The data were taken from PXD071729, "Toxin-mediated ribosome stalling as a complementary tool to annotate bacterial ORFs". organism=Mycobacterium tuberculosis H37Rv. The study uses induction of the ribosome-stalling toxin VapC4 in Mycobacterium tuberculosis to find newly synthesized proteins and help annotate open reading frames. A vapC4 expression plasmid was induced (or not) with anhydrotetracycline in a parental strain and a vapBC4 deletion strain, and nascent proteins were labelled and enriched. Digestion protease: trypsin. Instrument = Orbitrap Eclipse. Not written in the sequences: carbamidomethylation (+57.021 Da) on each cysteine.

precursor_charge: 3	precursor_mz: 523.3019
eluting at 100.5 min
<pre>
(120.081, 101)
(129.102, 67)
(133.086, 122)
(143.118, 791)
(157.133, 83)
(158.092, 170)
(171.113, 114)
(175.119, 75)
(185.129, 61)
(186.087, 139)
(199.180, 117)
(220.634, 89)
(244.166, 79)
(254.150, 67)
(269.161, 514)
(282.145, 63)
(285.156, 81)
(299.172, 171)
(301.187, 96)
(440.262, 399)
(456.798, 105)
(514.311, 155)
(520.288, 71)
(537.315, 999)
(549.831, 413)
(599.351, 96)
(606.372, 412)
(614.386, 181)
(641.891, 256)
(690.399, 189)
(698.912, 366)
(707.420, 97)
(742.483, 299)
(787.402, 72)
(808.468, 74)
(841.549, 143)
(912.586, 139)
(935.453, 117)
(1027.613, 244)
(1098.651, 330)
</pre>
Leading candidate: LLGSFELTGIPPAPR
Reliability: 90%
PTMs: none; Calculated mass: 1566.8770 Da; Share of listed intensity explained: 35%; Cleavages seen: 5 of 14; From protein: Chaperone protein DnaK (dnaK, P9WMJ9); Precursor neutral mass: 1566.884 Da; Order not shown by the fragments: L1-L7, G9-I10, P12-P14
Annotated peaks: {"Imm-F": 120.081, "y1-NH3": 158.092, "y1": 175.119, "a2": 199.180, "y4(2+)": 220.634, "y5(2+)": 269.161, "y4": 440.262, "y5-NH3": 520.288, "y5": 537.315, "y7-NH3": 690.399, "y7": 707.420, "y8": 808.468}
Likely co-fragmented peptide: GLNALADAVKVTLGPK (3+), giving b2 171.113, y2 244.166, b3 285.156, y3 301.187, y6 614.386, y7 742.483, y8 841.549, y9 912.586, y10 1027.613, y11 1098.651